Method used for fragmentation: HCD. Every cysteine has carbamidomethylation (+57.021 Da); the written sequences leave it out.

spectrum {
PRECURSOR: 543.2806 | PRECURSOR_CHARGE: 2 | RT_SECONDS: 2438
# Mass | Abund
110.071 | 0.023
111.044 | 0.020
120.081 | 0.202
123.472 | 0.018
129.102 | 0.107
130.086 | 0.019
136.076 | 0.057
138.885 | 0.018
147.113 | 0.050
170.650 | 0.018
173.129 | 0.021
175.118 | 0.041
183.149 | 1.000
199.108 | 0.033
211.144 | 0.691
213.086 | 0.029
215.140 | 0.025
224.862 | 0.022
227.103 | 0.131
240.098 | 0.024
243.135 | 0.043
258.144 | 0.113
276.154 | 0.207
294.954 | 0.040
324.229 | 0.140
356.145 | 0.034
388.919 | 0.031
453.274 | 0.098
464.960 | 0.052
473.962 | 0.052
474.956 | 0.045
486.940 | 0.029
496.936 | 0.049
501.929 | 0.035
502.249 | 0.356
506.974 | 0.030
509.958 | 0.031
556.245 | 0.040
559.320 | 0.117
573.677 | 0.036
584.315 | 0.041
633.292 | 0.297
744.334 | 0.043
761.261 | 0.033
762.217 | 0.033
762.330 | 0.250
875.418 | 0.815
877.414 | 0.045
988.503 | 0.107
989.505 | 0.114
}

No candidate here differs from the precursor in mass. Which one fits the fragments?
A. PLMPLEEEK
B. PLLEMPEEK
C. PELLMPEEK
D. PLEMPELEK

Select B (PLLEMPEEK). b and y ions matched: 5 for A, 11 for B, 8 for C and 5 for D.

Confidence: confident
Fragment matches: a2 = 183.149 | y7 = 875.418 | b2 = 211.144 | y4 = 502.249 | y5 = 633.292 | y6 = 762.330 | y2 = 276.154 | b3 = 324.229 | internal-PE = 227.103 | y8 M+1 = 989.505 | y2-H2O = 258.144 | y8 = 988.503 | y1-H2O = 129.102 | b4 = 453.274 | y1 = 147.113 | internal-LE = 243.135 | b5 = 584.315 | internal-PEE = 356.145 | internal-PE-CO = 199.108 | internal-LE-CO = 215.140 | y1-NH3 = 130.086